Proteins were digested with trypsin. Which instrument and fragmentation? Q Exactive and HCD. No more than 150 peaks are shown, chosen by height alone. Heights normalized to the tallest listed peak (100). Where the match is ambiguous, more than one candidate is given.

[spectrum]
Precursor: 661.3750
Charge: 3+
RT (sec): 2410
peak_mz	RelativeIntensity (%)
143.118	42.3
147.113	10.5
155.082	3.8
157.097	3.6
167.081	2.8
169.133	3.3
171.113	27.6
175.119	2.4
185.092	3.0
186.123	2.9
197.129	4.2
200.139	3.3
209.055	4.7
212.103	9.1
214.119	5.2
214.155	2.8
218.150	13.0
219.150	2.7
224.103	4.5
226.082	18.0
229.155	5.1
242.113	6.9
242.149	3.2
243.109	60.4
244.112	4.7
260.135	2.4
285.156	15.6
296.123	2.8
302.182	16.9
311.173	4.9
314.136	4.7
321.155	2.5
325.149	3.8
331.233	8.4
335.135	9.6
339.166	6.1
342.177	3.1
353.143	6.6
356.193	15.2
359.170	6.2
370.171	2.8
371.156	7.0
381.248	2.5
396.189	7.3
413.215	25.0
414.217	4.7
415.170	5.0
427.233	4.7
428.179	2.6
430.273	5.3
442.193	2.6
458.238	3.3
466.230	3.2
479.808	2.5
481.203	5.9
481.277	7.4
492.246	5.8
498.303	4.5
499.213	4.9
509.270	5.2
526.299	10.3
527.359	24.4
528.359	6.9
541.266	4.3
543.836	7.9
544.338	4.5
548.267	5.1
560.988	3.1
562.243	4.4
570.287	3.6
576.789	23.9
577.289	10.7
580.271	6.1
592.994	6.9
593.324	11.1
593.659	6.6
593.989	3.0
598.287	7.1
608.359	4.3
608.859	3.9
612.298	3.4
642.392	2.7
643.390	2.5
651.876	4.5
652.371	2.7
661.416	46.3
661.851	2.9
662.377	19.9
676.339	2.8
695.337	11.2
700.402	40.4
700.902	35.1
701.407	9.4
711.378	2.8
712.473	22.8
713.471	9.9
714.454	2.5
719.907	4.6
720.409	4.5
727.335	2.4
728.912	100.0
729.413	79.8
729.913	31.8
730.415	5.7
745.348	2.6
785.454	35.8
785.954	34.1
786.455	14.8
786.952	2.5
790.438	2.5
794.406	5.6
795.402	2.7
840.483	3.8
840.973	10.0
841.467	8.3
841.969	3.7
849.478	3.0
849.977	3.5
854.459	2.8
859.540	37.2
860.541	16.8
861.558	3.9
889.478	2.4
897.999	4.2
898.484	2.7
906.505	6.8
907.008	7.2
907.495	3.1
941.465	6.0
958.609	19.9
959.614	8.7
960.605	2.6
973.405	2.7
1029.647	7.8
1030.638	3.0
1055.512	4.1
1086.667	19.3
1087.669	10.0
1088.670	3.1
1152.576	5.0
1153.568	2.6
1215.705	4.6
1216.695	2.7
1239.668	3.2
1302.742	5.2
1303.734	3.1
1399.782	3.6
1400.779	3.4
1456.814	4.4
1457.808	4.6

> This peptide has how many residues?
20 residues.

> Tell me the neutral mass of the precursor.
1981.103 Da, where the mass equals 3 times (m/z − 1.00728).

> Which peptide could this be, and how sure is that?
#1 AVNQLGPSEGAVFGKPVLAK, very high, 99%

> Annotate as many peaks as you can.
[(147.113, "y1+"), (218.150, "y2+"), (331.233, "y3+"), (527.359, "y5+"), (712.473, "y7+"), (859.540, "y8+"), (430.273, "y8++"), (958.609, "y9+"), (479.808, "y9++"), (1029.647, "y10+"), (1086.667, "y11+"), (543.836, "y11++"), (1215.705, "y12+"), (608.359, "y12++"), (1302.742, "y13+"), (651.876, "y13++"), (700.402, "y14++"), (1456.814, "y15+"), (728.912, "y15++"), (785.454, "y16++"), (849.478, "y17++"), (906.505, "y18++"), (171.113, "b2+"), (285.156, "b3+"), (413.215, "b4+"), (526.299, "b5+"), (200.139, "y2-H2O+"), (719.907, "y15-H2O++"), (840.483, "y17-H2O++"), (840.973, "y17-NH3++"), (897.999, "y18-NH3++"), (396.189, "b4-NH3+"), (509.270, "b5-NH3+"), (143.118, "a2+"), (498.303, "a5+"), (155.082, "internal GP"), (157.097, "internal PS-CO"), (167.081, "internal PS-H2O"), (169.133, "internal PV-CO"), (185.092, "internal PS"), (186.123, "internal GK"), (197.129, "internal PV"), (214.119, "internal VN"), (214.155, "internal QL-CO"), (224.103, "internal GPS-H2O"), (242.113, "internal GPS"), (242.149, "internal QL"), (243.109, "internal NQ"), (296.123, "internal PSE-H2O"), (314.136, "internal PSE"), (342.177, "internal VNQ"), (356.193, "internal NQL"), (371.156, "internal GPSE"), (381.248, "internal PVLA"), (442.193, "internal PSEGA"), (541.266, "internal PSEGAV"), (244.112, "internal NQ iso1"), (414.217, "b4+ iso1"), (528.359, "y5+ iso1"), (544.338, "y11++ iso1"), (608.859, "y12++ iso1"), (652.371, "y13++ iso1"), (700.902, "y14++ iso1"), (701.407, "y14++ iso2"), (713.471, "y7+ iso1"), (720.409, "y15-H2O++ iso1"), (729.413, "y15++ iso1"), (729.913, "y15++ iso2"), (730.415, "y15++ iso3"), (785.954, "y16++ iso1"), (786.455, "y16++ iso2"), (786.952, "y16++ iso3"), (841.467, "y17-NH3++ iso1"), (841.969, "y17-NH3++ iso2"), (849.977, "y17++ iso1"), (860.541, "y8+ iso1"), (907.008, "y18++ iso1"), (959.614, "y9+ iso1"), (1087.669, "y11+ iso1"), (1088.670, "y11+ iso2"), (1457.808, "y15+ iso1")]
Probably mixed in: VAPNFVFGETNK/2 at m/z 661.84, with y5+ 548.267, y6+ 695.337, y7+ 794.406, y9+ 1055.512, y10+ 1152.576